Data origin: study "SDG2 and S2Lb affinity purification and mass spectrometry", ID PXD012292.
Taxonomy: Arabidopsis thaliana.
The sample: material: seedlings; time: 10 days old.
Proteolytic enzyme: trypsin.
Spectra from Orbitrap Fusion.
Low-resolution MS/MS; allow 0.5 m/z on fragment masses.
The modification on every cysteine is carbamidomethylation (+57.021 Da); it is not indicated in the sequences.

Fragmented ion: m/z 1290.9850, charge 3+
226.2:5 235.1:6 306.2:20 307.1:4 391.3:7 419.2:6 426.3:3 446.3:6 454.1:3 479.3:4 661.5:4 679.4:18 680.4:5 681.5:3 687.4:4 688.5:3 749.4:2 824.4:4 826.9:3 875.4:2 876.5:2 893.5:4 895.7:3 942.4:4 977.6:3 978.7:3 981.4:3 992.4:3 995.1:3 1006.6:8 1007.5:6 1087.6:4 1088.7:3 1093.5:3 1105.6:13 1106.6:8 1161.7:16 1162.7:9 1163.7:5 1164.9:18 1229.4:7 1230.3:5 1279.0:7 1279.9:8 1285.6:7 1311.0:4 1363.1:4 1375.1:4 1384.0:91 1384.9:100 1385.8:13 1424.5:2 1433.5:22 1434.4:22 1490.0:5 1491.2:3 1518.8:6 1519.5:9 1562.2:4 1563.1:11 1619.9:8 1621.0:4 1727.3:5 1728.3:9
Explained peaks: 446.3 -> y4, 981.4 -> y8, 824.4 -> y14++, 995.1 -> y17++, 1164.9 -> y20++, 1229.4 -> y21++, 1279.0 -> y22++, 1384.0 -> y24++, 1433.5 -> y25++, 1490.0 -> y26++, 235.1 -> b2, 306.2 -> b3, 419.2 -> b4, 749.4 -> b7, 893.5 -> b9, 1006.6 -> b10, 1105.6 -> b11, 875.4 -> b9-H2O, 1087.6 -> b11-H2O, 391.3 -> a4, 1007.5 -> b10 isotope, 1088.7 -> b11-H2O isotope, 1106.6 -> b11 isotope
Best hit: YAAISQDSGLVPIVEPEILLDGEHDIDRTYDVAEK
Match probability: 90%
PTMs: none | Residues whose order the peaks leave open: Y1-A2, S5-D7, S8-G9, P12-I13, P16-I18, L19-D21, G22-D27, R28-D31, V32-K35